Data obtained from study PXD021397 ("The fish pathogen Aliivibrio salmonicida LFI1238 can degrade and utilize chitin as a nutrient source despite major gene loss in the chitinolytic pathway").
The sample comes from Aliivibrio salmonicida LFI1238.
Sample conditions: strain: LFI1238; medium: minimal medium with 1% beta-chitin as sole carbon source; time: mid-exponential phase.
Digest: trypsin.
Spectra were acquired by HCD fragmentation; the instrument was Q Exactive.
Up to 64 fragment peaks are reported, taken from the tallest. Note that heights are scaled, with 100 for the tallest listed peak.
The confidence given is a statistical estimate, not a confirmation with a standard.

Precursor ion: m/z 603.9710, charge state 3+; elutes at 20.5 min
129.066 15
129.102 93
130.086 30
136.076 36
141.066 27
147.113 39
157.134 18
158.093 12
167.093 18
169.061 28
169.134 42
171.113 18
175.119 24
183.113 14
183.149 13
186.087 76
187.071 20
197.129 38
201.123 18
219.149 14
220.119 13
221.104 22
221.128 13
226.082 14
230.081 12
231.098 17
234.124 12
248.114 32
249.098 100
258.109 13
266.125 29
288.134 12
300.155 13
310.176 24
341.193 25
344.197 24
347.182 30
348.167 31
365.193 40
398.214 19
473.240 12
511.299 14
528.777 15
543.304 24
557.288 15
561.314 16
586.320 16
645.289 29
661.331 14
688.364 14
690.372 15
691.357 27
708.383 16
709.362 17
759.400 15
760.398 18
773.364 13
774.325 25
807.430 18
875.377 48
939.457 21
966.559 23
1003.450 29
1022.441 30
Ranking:
#1 QHVPVFVTEDM[+15.9949]IGH[+57.0215]K - 90%
Modifications: oxidation on M11 and carbamidomethylation on H14
Elemental formula: C80H124N22O24S
Theoretical neutral mass: 1808.8880 Da
Error: +1.8 ppm
Bond coverage: 10 of 14
Measured neutral mass: 1808.891 Da
Fragment annotation: 249.10 (b2-NH3) | 129.10 (y1-H2O) | 365.19 (b3) | 147.11 (y1) | 248.11 (b2-H2O) | 348.17 (b3-NH3) | 130.09 (y1-NH3) | 347.18 (b3-H2O) | 266.13 (b2) | 1003.45 (y8) | 691.36 (b6-NH3) | 341.19 (y2) | 344.20 (PVF internal) | 543.30 (b5-H2O) | 939.46 (y8-CH4SO) | 398.21 (y3) | 709.36 (y6-CH4SO) | 561.31 (b5) | 708.38 (b6) | 690.37 (b6-H2O) | 511.30 (y4) | 773.36 (y6)